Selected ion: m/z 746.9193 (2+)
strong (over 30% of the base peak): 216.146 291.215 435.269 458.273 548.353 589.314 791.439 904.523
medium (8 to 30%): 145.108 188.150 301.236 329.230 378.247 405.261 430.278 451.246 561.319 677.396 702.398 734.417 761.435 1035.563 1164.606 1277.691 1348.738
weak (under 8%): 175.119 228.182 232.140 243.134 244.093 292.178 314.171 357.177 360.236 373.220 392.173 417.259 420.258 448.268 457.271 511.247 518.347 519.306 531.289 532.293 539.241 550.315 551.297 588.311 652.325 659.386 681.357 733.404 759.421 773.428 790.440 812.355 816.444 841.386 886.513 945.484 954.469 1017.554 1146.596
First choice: [iTRAQ4plex]-AIEMLGGELGSK[iTRAQ4plex], 99%
Chemical formula: C59[13C]6H113N15[15N]2O20S | Theoretical neutral mass: 1491.8211 Da | Precursor mass error: +2.0 ppm | Matched intensity: 81% | Backbone bonds with an ion: 11 of 11 | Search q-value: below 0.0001 | Protein match: Fumarate hydratase, mitochondrial (Fh, P97807) | Position in protein: 158-169 | Organism: Mus musculus | Stretches of unproven order: none
Labelled peaks:
145.108 intact tag
188.150 a1
216.146 b1
243.134 internal IE
244.093 internal GGE
291.215 y1
301.236 a2
329.230 b2
357.177 internal LGGE
360.236 y2-H2O
378.247 y2
417.259 y3-H2O
430.278 a3
435.269 y3
458.273 b3
548.353 y4
561.319 a4
589.314 b4
659.386 y5-H2O
677.396 y5
702.398 b5
734.417 y6
759.421 b6
773.428 y7-H2O
791.439 y7
816.444 b7
886.513 y8-H2O
904.523 y8
945.484 b8
1017.554 y9-H2O
1035.563 y9
1146.596 y10-H2O
1164.606 y10
1277.691 y11

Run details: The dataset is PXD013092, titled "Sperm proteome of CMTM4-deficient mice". Species: Mus musculus. Experimental condition: material: sperm; itraq mix: Cmtm4 knockout and wild type. Proteins were subjected to digestion with trypsin. Recorded on Q Exactive.